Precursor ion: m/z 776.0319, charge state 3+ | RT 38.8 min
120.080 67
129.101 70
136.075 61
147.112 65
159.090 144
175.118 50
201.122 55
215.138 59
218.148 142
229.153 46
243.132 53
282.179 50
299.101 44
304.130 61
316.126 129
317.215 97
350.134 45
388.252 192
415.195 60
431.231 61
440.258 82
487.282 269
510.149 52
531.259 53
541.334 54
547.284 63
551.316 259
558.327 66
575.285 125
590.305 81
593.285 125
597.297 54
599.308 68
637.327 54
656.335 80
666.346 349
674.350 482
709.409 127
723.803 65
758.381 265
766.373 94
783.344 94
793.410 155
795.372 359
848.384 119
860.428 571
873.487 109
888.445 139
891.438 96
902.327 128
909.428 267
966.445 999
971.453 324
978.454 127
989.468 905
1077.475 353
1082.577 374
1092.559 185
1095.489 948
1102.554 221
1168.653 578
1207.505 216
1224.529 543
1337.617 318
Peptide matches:
#1 DKSIMVWEIEEGNEDYAVAK [firm]
Chemical formula: C102H156N24O36S | Theoretical neutral mass: 2325.0835 Da | Precursor error: -4.1 ppm | Explained intensity: 66% | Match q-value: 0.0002 | Protein match: Guanine nucleotide-binding protein subunit beta-like protein (PPAR00522_LOCUS1000, A0A7S0UK89) | Observed mass: 2325.074 Da | Order taken from the database: D1-M5, N13-E14
Peak assignments: y1-H2O at 129.101, Y immonium at 136.075, y1 at 147.112, W immonium at 159.090, y2-NH3 at 201.122, EI-CO internal at 215.138, y2 at 218.148, EI internal at 243.132, WE internal at 316.126, y3 at 317.215, DYA internal at 350.134, y4 at 388.252, VWE internal at 415.195, SIMV internal at 431.231, a5 at 547.284, y5 at 551.316, b5 at 575.285, b6-H2O at 656.335, y6 at 666.346, b6 at 674.350, b7 at 860.428, y8 at 909.428, y9 at 966.445, b8-H2O at 971.453, b8 at 989.468, y10-H2O at 1077.475, y10 at 1095.489, b9 at 1102.554, y11-NH3 at 1207.505, y11 at 1224.529, y12 at 1337.617

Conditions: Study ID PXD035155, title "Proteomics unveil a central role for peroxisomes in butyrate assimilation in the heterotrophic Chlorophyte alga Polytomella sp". The specimen is from Polytomella sp. SAG 198.80. Total cell proteins stacked in 12% SDS-PAGE, in-gel trypsin digestion; nanoLC-MS/MS on Ultimate 3000 RSLCnano with C18 column (80 min gradient) and Q Exactive HF; label-free MS1 quantification. Sample conditions: strain: SAG 198.80; material: cells; medium: HAP medium with acetate (1 gC/L); time: exponential growth phase. Peptides were generated by digestion with trypsin. Spectrometer: Q Exactive HF.